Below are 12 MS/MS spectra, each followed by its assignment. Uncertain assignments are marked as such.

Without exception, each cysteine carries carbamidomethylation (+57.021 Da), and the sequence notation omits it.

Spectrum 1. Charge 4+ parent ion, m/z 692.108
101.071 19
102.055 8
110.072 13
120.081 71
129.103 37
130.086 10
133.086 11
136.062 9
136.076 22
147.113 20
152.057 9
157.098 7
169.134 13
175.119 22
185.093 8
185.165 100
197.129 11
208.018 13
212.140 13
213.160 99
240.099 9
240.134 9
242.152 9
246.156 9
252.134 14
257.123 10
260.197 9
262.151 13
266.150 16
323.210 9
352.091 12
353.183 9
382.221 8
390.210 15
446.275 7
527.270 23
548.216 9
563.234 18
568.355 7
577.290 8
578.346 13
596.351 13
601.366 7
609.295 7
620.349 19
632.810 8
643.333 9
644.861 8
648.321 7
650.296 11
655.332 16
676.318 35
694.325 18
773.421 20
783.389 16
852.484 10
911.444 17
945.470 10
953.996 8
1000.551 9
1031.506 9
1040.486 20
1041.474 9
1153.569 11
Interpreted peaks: 175.119 y1, 262.151 y2, 390.210 y3, 527.270 y4, 655.332 y5, 783.389 y6, 911.444 y7, 1040.486 y8, 1153.569 y9, 577.290 y9++, 953.996 y15++, 213.160 b2, 632.810 y10-NH3++, 185.165 a2, 352.091 PSS[Phospho] internal, 548.216 PSS[Phospho]PV internal, 101.071 imm Q, 102.055 imm E, 110.072 imm H
Top hit: VLVPSS[Phospho]PVKQQIQQLEQQQHQSR 0.75; or VLVPS[Phospho]SPVKQQIQQLEQQQHQSR 0.20

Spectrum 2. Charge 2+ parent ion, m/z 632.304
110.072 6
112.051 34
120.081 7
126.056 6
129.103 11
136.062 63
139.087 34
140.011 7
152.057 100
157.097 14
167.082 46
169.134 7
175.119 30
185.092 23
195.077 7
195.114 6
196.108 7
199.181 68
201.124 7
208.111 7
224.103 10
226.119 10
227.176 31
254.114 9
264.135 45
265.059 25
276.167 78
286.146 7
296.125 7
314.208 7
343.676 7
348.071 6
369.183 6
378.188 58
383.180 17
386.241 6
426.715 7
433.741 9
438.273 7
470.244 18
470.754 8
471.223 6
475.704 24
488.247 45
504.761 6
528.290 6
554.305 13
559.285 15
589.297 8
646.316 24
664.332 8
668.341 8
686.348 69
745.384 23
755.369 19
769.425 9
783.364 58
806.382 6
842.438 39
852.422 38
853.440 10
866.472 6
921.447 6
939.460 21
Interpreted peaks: 175.119 y1, 488.247 y4, 589.297 y5, 686.348 y6, 343.676 y6++, 475.704 y8++, 227.176 b2, 314.208 b3, 471.223 y4-NH3, 668.341 y6-H2O, 755.369 y7-H3PO4, 378.188 y7-H3PO4++, 852.422 y8-H3PO4, 426.715 y8-H3PO4++, 939.460 y9-H3PO4, 199.181 a2
Top hit: IISPS[Phospho]PTPSER 0.99
Modifications: phosphorylation on S5; Share of listed intensity explained: 34%; Stretches of unproven order: P4-S5, P8-E10

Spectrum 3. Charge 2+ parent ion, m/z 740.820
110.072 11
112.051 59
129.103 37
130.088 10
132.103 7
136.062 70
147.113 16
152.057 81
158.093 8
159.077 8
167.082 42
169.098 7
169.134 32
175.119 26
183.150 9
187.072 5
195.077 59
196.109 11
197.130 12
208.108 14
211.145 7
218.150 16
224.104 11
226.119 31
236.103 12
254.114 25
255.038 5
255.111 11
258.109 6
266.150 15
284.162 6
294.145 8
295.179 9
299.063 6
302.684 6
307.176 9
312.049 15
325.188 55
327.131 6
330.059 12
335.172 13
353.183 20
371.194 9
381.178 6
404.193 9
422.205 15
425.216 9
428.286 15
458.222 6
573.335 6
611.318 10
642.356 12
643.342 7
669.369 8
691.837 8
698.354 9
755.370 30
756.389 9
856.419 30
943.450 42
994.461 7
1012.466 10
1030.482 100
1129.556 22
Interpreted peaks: 175.119 y1, 425.216 y3, 611.318 y5, 698.354 y6, 755.370 y7, 856.419 y8, 943.450 y9, 1030.482 y10, 1129.556 y11, 255.038 b2, 158.093 y1-NH3, 1012.466 y10-H2O, 254.114 b3-H3PO4, 353.183 b4-H3PO4, 691.837 prec-H3PO4++, 266.150 PVS-H2O internal, 284.162 PVS internal, 371.194 PVSS internal
Top hit: SS[Phospho]PVSSTGSSVSYR 0.80; or S[Phospho]SPVSSTGSSVSYR 0.20

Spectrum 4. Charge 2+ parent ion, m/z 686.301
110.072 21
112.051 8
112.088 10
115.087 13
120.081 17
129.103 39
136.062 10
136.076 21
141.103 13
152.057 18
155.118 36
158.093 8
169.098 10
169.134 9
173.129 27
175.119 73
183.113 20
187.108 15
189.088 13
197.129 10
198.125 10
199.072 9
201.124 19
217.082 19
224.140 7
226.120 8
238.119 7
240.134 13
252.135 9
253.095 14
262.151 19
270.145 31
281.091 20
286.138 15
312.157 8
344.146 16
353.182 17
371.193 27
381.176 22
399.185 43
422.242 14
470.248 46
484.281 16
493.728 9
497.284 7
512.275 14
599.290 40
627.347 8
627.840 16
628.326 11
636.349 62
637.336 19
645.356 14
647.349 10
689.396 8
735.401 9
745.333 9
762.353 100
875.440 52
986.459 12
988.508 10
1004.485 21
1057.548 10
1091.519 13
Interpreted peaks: 175.119 y1, 262.151 y2, 470.248 y4, 599.290 y5, 762.353 y6, 875.440 y7, 1004.485 y8, 1091.519 y9, 281.091 b2, 158.093 y1-NH3, 745.333 y6-NH3, 986.459 y8-H2O, 183.113 b2-H3PO4, 270.145 b3-H3PO4, 399.185 b4-H3PO4, 512.275 b5-H3PO4, 253.095 a2, 173.129 LS-CO internal, 189.088 SE-CO internal, 199.072 SE-H2O internal, 201.124 LS internal, 217.082 SE internal, 110.072 imm H, 112.088 imm R-NH3, 136.076 imm Y
Top hit: S[Phospho]LSEIYEAHSR 0.85; or SLS[Phospho]EIYEAHSR 0.15
Modifications: phosphorylation on S1; Share of listed intensity explained: 54%; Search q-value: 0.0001; Stretches of unproven order: S1-L2, A8-H9

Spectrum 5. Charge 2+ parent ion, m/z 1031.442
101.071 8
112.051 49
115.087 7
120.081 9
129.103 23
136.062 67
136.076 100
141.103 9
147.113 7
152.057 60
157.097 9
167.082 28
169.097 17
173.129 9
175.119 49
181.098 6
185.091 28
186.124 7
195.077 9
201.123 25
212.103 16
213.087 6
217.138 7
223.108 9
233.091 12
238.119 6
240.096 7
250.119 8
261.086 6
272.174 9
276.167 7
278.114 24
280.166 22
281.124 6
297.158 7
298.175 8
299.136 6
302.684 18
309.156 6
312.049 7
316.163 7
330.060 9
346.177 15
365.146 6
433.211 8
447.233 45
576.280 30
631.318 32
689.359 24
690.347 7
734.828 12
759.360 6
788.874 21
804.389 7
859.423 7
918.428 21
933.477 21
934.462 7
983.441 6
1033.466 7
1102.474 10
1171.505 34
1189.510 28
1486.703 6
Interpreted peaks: 175.119 y1, 276.167 y2, 447.233 y4, 576.280 y5, 689.359 y6, 804.389 y7, 918.428 y8, 1033.466 y9, 201.123 b2, 1102.474 y10-H3PO4, 1189.510 y11-H3PO4, 1486.703 y14-H3PO4, 346.177 b3-H2O, 173.129 a2, 280.166 PSL-H2O internal, 281.124 NPS-H2O internal, 298.175 PSL internal, 299.136 NPS internal, 365.146 SYN internal, 136.076 imm Y
Top hit: LSYNPSLSS[Phospho]DNDIEGNTR 0.70; or LSYNPSLS[Phospho]SDNDIEGNTR 0.30

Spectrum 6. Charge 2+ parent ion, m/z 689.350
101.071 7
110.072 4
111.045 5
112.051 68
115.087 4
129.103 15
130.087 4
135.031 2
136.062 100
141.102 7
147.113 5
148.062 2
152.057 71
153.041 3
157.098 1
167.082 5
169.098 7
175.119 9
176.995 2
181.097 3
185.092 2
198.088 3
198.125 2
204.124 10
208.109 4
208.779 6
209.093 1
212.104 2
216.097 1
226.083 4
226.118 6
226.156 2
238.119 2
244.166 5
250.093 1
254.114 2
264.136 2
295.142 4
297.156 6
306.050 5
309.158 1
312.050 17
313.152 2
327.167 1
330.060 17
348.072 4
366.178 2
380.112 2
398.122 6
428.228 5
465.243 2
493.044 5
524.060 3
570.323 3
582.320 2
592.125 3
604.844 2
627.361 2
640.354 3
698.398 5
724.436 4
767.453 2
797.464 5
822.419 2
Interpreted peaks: 175.119 y1, 169.098 b2, 297.156 b3, 582.320 b6, 428.228 y4-H3PO4, 627.361 y6-H3PO4, 698.398 y7-H3PO4, 797.464 y8-H3PO4, 604.844 y12-H3PO4++, 366.178 b4-H2O, 465.243 b5-H2O, 141.102 a2, 640.354 prec-H3PO4++, 101.071 imm Q
Top hit: APQSVVAAKPS[Phospho]SR 0.50; or APQSVVAAKPSS[Phospho]R 0.40

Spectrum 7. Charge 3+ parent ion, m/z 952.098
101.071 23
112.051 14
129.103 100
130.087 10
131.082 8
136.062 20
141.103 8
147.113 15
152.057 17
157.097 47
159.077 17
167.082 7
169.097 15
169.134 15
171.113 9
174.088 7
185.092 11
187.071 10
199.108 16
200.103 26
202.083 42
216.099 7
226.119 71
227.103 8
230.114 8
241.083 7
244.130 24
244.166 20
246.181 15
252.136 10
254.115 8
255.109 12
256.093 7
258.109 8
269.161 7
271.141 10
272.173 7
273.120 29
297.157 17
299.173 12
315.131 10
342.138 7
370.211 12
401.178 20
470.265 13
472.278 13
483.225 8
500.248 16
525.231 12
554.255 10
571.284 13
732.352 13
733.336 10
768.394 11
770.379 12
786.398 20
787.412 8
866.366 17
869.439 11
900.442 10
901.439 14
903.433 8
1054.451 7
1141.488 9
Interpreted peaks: 147.113 y1, 244.166 y2, 866.366 y7, 1054.451 y9, 1141.488 y10, 202.083 b2, 273.120 b3, 401.178 b4, 500.248 b5, 571.284 b6, 770.379 b8, 129.103 y1-H2O, 130.087 y1-NH3, 768.394 y7-H3PO4, 255.109 b3-H2O, 256.093 b3-NH3, 483.225 b5-NH3, 554.255 b6-NH3, 174.088 a2, 230.114 ASA internal, 271.141 AQA internal, 299.173 AQV internal, 370.211 AQVA internal, 101.071 imm Q
Top hit: NSAQVAQAVSNASAAQTNSSTPTQDT[Phospho]PK 0.50; or NSAQVAQAVSNASAAQTNSST[Phospho]PTQDTPK 0.20; or NSAQVAQAVSNASAAQTNSSTPT[Phospho]QDTPK 0.10; or NSAQVAQAVSNASAAQTNSS[Phospho]TPTQDTPK 0.10

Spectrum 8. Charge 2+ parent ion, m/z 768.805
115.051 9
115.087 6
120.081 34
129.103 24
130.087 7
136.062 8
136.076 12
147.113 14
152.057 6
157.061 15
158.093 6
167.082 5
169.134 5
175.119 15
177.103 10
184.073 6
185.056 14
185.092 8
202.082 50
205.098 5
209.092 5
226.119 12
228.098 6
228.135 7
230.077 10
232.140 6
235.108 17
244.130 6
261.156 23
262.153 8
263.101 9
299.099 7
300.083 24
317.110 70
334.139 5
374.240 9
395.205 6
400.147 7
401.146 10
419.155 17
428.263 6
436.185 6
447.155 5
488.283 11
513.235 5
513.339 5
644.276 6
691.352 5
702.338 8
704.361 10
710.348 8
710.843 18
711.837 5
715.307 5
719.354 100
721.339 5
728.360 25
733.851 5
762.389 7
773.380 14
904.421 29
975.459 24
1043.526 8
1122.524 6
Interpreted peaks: 147.113 y1, 261.156 y2, 374.240 y3, 488.283 y4, 704.361 y6, 436.185 y7++, 202.082 b2, 317.110 b3, 129.103 y1-H2O, 130.087 y1-NH3, 244.130 y2-NH3, 773.380 y7-H3PO4, 904.421 y8-H3PO4, 975.459 y9-H3PO4, 1122.524 y10-H3PO4, 184.073 b2-H2O, 185.056 b2-NH3, 299.099 b3-H2O, 300.083 b3-NH3, 447.155 b4-NH3, 228.135 NL internal, 230.077 ND internal, 235.108 DF-CO internal, 263.101 DF internal, 334.139 DFA internal, 120.081 imm F
Top hit: SNDFAMS[Phospho]SENLNK 0.90; or SNDFAMSS[Phospho]ENLNK 0.05
Modifications: phosphorylation on S7; Share of listed intensity explained: 52%; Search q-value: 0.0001; Stretches of unproven order: S1-N2, F4-M6, S8-E9

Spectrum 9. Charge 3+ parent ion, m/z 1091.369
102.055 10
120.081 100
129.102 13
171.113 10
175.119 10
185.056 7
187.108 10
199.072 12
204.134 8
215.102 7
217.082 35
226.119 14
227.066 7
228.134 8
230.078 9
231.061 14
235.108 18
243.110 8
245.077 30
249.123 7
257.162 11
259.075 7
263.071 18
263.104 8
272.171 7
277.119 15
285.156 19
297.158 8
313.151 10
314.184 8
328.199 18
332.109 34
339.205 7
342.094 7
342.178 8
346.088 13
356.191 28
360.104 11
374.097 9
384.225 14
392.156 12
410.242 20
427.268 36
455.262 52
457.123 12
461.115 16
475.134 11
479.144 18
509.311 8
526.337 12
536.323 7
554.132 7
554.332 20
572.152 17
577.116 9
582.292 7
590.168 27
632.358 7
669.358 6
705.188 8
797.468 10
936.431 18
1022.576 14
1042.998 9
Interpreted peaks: 577.116 y4, 171.113 b2, 228.134 b3, 285.156 b4, 342.178 b5, 455.262 b6, 554.332 b7, 669.358 b8, 217.082 y2-H3PO4, 332.109 y3-H3PO4, 479.144 y4-H3PO4, 536.323 b7-H2O, 257.162 a4, 314.184 a5, 427.268 a6, 526.337 a7, 243.110 AGGG internal, 342.094 DED-H2O internal, 346.088 DDD internal, 360.104 DED internal, 461.115 DDDD internal, 475.134 DEDD internal, 102.055 imm E, 120.081 imm F
Top hit: VAGGGLVDEDDDDENDFEDVDDDDEM[Oxidation]DT[Phospho]D 0.90
Modifications: oxidation on M26 and phosphorylation on T28; Share of listed intensity explained: 49%; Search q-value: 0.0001; Stretches of unproven order: V1-A2, E9-E25, M26-D29

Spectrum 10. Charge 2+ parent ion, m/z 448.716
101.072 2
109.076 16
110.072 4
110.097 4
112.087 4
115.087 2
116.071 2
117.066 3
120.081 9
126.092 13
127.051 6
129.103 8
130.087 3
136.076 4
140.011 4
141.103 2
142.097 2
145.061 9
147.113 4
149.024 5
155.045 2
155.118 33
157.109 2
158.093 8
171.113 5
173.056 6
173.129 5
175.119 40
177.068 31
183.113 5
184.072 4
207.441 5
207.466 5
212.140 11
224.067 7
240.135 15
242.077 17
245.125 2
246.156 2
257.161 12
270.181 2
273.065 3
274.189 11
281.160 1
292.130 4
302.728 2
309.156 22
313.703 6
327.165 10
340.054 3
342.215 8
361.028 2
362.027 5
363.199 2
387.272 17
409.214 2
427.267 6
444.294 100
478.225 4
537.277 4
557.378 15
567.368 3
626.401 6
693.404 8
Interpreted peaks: 175.119 y1, 274.189 y2, 387.272 y3, 444.294 y4, 557.378 y5, 173.056 b2, 340.054 b3, 157.109 y1-H2O, 158.093 y1-NH3, 257.161 y2-NH3, 427.267 y4-NH3, 626.401 y6-H3PO4, 313.703 y6-H3PO4++, 342.215 y7-H3PO4++, 155.045 b2-H2O, 242.077 b3-H3PO4, 145.061 a2, 171.113 LG internal, 270.181 GLV internal, 112.087 imm R-NH3
Top hit: DGS[Phospho]LGLVR 0.99
Modifications: phosphorylation on S3; Share of listed intensity explained: 49%; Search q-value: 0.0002; Stretches of unproven order: D1-G2

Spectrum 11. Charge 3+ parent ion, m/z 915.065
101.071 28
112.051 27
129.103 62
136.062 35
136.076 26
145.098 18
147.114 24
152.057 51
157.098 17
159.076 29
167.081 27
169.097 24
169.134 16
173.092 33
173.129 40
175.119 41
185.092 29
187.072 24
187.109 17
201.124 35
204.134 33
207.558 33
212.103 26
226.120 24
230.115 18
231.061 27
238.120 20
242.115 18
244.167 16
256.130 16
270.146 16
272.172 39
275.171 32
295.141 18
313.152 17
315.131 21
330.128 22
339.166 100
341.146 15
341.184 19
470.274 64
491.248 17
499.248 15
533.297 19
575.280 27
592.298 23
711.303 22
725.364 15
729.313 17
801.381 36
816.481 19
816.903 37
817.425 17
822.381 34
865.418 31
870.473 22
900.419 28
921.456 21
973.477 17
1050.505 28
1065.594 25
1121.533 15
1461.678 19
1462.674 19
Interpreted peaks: 147.114 y1, 204.134 y2, 275.171 y3, 491.248 y5, 592.298 y6, 822.381 y8, 921.456 y9, 1050.505 y10, 1121.533 y11, 1461.678 y14, 231.061 b2, 330.128 b3, 129.103 y1-H2O, 187.109 y2-NH3, 900.419 y18-H3PO4++, 729.313 b8-H2O, 238.120 PSA-H2O internal, 256.130 PSA internal, 315.131 NEA internal, 341.146 PNE internal, 1462.674 y14 iso1
Top hit: DDVSSATAVPSAT[Phospho]PNEAEVTETSEAGK 0.55; or DDVSSATAVPS[Phospho]ATPNEAEVTETSEAGK 0.20; or DDVSS[Phospho]ATAVPSATPNEAEVTETSEAGK 0.05; or DDVSSAT[Phospho]AVPSATPNEAEVTETSEAGK 0.05

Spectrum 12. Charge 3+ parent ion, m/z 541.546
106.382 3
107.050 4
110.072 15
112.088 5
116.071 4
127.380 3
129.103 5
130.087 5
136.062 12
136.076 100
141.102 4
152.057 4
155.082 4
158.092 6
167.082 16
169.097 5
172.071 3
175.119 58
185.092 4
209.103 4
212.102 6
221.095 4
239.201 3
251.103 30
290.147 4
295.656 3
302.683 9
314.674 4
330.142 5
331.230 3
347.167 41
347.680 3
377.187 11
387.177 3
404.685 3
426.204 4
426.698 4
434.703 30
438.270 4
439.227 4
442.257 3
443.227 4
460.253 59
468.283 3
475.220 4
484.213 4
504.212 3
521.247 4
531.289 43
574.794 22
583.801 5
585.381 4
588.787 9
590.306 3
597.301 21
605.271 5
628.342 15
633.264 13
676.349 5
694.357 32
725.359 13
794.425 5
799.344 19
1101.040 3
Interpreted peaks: 175.119 y1, 290.147 y2, 347.167 y3, 460.253 y4, 531.289 y5, 628.342 y6, 314.674 y6++, 158.092 y1-NH3, 330.142 y3-NH3, 443.227 y4-NH3, 794.425 y8-H3PO4, 633.264 b5-H3PO4, 251.103 a2, 141.102 PA-CO internal, 169.097 PA internal, 112.088 imm R-NH3, 136.076 imm Y
Top hit: DYS[Phospho]REPS[Phospho]PALGDR 0.90; or DY[Phospho]SREPS[Phospho]PALGDR 0.10
Modifications: phosphorylation on S3 and phosphorylation on S7; Share of listed intensity explained: 54%; Stretches of unproven order: D1-S7

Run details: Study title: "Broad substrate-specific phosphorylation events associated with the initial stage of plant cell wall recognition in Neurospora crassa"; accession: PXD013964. The sample derives from Neurospora crassa. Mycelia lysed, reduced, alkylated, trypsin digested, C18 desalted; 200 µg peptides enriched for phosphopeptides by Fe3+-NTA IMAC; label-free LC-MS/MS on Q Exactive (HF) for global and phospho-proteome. Proteins were digested with trypsin.